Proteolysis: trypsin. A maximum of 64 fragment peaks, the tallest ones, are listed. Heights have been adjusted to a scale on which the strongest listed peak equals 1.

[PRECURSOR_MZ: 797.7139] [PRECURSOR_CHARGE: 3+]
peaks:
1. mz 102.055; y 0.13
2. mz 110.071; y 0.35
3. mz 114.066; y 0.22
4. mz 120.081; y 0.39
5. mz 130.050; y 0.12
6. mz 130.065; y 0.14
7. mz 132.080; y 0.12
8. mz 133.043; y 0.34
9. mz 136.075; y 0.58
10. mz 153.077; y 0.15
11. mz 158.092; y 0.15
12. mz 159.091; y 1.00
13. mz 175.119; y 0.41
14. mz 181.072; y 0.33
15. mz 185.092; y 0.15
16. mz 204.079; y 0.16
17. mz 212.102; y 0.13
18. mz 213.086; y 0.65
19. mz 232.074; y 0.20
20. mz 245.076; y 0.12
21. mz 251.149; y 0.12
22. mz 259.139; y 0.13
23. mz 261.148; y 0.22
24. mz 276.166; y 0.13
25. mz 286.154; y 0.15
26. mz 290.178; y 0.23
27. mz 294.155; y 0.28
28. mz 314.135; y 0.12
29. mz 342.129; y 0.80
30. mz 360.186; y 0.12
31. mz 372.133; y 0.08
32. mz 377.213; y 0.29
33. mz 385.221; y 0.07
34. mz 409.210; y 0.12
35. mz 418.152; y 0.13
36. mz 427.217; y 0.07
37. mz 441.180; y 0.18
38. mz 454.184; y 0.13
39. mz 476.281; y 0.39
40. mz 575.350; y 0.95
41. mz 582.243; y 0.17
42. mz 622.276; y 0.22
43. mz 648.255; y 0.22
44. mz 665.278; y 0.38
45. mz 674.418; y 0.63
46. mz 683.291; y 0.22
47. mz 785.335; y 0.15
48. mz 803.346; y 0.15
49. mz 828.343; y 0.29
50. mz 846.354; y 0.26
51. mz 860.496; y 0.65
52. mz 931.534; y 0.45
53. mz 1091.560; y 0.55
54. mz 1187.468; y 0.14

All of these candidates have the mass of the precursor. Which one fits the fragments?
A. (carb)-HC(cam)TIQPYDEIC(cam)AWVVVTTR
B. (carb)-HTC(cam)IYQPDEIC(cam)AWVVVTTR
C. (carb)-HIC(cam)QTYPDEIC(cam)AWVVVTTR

(carb)-HIC(cam)QTYPDEIC(cam)AWVVVTTR, candidate C.

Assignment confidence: good, 90%
Ions assigned: 175.12 = y1 | 276.17 = y2 | 377.21 = y3 | 476.28 = y4 | 575.35 = y5 | 674.42 = y6 | 860.50 = y7 | 931.53 = y8 | 1091.56 = y9 | 181.07 = b1 | 294.16 = b2 | 454.18 = b3 | 582.24 = b4 | 683.29 = b5 | 846.35 = b6 | 1187.47 = b9 | 158.09 = y1-NH3 | 259.14 = y2-NH3 | 360.19 = y3-NH3 | 665.28 = b5-H2O | 828.34 = b6-H2O | 153.08 = a1 | 185.09 = int PD-CO | 204.08 = int C(cam)A-CO | 213.09 = int PD | 232.07 = int C(cam)A | 245.08 = int DE | 286.15 = int WV | 342.13 = int PDE | 385.22 = int WVV | 418.15 = int C(cam)AW | 102.06 = immonium E | 110.07 = immonium H | 133.04 = immonium C(cam) | 136.08 = immonium Y | 159.09 = immonium W